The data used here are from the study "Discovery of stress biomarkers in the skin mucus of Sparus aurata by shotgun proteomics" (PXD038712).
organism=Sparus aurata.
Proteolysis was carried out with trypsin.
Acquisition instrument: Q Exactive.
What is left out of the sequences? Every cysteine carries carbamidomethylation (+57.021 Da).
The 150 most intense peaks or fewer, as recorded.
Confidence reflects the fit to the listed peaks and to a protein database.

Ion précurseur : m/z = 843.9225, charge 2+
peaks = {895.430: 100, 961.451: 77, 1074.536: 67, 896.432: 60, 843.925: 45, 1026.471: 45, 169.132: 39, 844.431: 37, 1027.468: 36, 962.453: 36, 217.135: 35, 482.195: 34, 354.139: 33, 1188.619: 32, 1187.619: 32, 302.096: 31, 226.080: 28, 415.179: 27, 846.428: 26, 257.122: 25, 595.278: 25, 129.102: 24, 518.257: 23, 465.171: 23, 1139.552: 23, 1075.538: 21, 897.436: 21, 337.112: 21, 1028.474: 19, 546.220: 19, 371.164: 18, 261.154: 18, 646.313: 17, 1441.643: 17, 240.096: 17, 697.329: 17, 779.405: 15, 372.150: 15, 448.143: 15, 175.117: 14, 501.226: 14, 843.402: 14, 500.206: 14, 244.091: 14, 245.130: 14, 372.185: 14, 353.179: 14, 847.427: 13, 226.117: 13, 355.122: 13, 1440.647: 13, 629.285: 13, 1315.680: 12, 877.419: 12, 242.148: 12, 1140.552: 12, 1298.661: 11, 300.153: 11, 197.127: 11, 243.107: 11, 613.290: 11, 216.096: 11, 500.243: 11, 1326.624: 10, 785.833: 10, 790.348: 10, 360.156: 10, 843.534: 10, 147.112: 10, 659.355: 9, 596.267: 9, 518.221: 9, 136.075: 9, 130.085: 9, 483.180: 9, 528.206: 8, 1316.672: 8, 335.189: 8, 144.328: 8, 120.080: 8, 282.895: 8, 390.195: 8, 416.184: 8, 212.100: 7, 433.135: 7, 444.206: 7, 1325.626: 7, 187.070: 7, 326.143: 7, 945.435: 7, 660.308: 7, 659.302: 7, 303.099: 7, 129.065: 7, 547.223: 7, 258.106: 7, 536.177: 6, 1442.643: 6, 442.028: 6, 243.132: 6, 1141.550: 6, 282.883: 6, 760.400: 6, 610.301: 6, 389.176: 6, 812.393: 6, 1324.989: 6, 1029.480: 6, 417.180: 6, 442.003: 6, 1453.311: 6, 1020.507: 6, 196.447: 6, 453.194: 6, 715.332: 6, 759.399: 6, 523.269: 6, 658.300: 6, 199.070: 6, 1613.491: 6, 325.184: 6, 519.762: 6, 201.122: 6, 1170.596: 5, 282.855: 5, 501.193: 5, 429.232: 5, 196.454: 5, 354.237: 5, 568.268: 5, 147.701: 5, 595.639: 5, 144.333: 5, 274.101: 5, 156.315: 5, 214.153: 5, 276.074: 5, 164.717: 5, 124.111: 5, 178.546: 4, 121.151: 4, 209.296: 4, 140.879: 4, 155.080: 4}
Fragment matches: 147.112 [y(1)], 261.154 [y(2)], 390.195 [y(3)], 518.257 [y(4)], 646.313 [y(5)], 759.399 [y(6)], 846.428 [y(7)], 961.451 [y(8)], 1074.536 [y(9)], 1187.619 [y(10)], 1315.680 [y(11)], 244.091 [b(2)], 372.150 [b(3)], 500.206 [b(4)], 613.290 [b(5)], 129.102 [y(1)-H2O], 130.085 [y(1)-NH3], 372.185 [y(3)-H2O], 500.243 [y(4)-H2O], 501.226 [y(4)-NH3], 629.285 [y(5)-NH3], 1170.596 [y(10)-NH3], 1298.661 [y(11)-NH3], 226.080 [b(2)-H2O], 354.139 [b(3)-H2O], 355.122 [b(3)-NH3], 482.195 [b(4)-H2O], 483.180 [b(4)-NH3], 595.278 [b(5)-H2O], 596.267 [b(5)-NH3], 216.096 [a(2)], 371.164 [internal NQQ], 429.232 [internal LIDS], 444.206 [internal DSLQ], 847.427 [y(7) isotope], 962.453 [y(8) isotope], 1075.538 [y(9) isotope], 1188.619 [y(10) isotope], 1316.672 [y(11) isotope]
Potential peptides:
1. ENQQLIDSLQQENK	99%
PTMs: none; Elemental formula: C69H115N21O28; Calculated mass: 1685.8220 Da; Precursor mass error: +5.0 ppm; Explained intensity: 37%; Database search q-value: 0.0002; Order not shown by the fragments: E1-N2